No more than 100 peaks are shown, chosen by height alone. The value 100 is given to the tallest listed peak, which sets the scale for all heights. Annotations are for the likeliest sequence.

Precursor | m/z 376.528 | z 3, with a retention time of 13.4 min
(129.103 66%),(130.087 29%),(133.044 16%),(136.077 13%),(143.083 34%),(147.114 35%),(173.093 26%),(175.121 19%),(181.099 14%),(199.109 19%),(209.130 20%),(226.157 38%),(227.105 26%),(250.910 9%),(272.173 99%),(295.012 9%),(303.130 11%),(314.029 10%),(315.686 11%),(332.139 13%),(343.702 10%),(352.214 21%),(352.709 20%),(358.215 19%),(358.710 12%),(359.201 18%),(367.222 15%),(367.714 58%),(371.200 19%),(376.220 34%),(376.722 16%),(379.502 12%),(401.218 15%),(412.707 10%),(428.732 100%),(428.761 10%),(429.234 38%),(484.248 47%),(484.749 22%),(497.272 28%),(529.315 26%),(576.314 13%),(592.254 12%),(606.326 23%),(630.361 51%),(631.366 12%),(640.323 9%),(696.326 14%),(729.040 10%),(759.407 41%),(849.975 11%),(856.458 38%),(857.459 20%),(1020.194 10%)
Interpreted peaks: 175.121 -> y1 +R, 272.173 -> y2 +P, 401.218 -> y3 +E, 529.315 -> y4 +K, 630.361 -> y5 +T, 315.686 -> y5(2+), 759.407 -> y6 +E, 856.458 -> y7 +P, 428.732 -> y7(2+), 143.083 -> b2 +AA, 371.200 -> y6-18(2+), 484.248 -> y8-18(2+), 199.109 -> internal-EP-28, 227.105 -> internal-EP, 429.234 -> y7(2+)+i, 484.749 -> y8-18(2+)+i, 631.366 -> y5+i, 857.459 -> y7+i
Sequences that fit:
#1 AAEPETKEPR: 0.99
Modifications: none | Molecular formula: C47H78N14O18 | Theoretical neutral mass: 1126.5619 Da | Backbone bonds with an ion: 8 of 9 | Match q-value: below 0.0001 | Protein: Talin-1 isoform X1 (LOC113499982, A0A7E5W6Y1) | Observed mass: 1126.562 Da | Order not fixed by the main ion series: none

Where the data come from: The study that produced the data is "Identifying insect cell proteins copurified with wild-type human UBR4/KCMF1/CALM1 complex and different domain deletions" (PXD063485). Sample species: Trichoplusia ni. Experimental condition: strain: High Five cells; material: purified recombinant human UBR4/KCMF1/CALM1 complex with copurified insect proteins; extract: HisTrap affinity and size-exclusion purification. The digesting enzyme was trypsin. Fragmentation by HCD; spectra measured on Orbitrap Exploris 480.